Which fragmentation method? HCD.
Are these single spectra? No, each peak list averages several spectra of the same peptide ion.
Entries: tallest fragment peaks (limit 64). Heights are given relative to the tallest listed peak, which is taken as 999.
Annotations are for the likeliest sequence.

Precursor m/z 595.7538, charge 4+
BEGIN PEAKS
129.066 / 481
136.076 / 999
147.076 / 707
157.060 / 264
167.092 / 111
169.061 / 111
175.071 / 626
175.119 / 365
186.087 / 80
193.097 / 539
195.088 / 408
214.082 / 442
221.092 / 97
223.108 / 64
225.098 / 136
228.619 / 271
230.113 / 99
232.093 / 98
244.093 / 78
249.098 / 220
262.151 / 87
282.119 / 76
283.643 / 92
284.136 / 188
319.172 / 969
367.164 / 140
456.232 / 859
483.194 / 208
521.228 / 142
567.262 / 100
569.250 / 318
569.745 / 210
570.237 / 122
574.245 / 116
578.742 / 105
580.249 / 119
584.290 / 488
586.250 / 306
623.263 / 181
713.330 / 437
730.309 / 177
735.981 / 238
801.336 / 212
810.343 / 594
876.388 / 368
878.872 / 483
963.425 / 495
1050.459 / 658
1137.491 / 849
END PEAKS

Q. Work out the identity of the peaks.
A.
y1	175.119
y2	262.151
y3	319.172
y4	456.232
y4++	228.619
y5	584.290
y6	713.330
y7	876.388
y8	963.425
y9	1050.459
y10	1137.491
y10++	569.250
y16++	810.343
y17++	878.872
y17+++	586.250
b2	175.071
b3	232.093
y5-NH3	567.262
y5-H2O++	283.643
y5-NH3++	284.136
b2-H2O	157.060
b3-H2O	214.082
a2	147.076
HG-CO internal	167.092
GY-CO internal	193.097
HG internal	195.088
GY internal	221.092
HS internal	225.098
TQ internal	230.113
HGS internal	282.119
Y immonium	136.076
y10++ isotope	569.745
y10++ 2nd isotope	570.237

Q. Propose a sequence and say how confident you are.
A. SSGYTQHGSGSGHSSSYEQHGSR, 99%